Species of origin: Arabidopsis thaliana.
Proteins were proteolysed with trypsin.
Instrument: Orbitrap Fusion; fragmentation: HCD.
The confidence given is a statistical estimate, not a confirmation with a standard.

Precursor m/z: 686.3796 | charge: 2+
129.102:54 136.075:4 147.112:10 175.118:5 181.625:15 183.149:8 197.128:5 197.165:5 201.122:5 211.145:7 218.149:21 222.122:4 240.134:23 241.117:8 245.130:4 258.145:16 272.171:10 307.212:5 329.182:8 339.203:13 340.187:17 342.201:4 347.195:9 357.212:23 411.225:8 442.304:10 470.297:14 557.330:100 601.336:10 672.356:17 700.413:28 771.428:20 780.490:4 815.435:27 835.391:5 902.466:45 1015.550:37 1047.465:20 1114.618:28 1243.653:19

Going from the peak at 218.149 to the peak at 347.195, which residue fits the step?
Gap of 129.046 observed, consistent with residue mass 129.043 for glutamate (E).

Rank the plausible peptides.
KEVIMVDPLEAK
Match confidence: high

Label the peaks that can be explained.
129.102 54 y1-H2O
136.075 4 ?
147.112 10 y1
175.118 5 ?
181.625 15 ?
183.149 8 int PL-CO
197.128 5 ?
197.165 5 ?
201.122 5 y2-NH3
211.145 7 int PL
218.149 21 y2
222.122 4 ?
240.134 23 b2-H2O
241.117 8 b2-NH3
245.130 4 int IM
258.145 16 b2
272.171 10 ?
307.212 5 ?
329.182 8 y3-H2O
339.203 13 b3-H2O
340.187 17 b3-NH3
342.201 4 int EVI
347.195 9 y3
357.212 23 b3
411.225 8 int PLEA
442.304 10 a4
470.297 14 b4
557.330 100 y5
601.336 10 b5
672.356 17 y6
700.413 28 b6
771.428 20 y7
780.490 4 ?
815.435 27 b7
835.391 5 ?
902.466 45 y8
1015.550 37 y9
1047.465 20 ?
1114.618 28 y10
1243.653 19 y11

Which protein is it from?
(thale cress) hypothetical protein (AT9943_LOCUS16906, A0A7G2F1K9), residues 365 to 376; it is shared, with other genes numbering 2.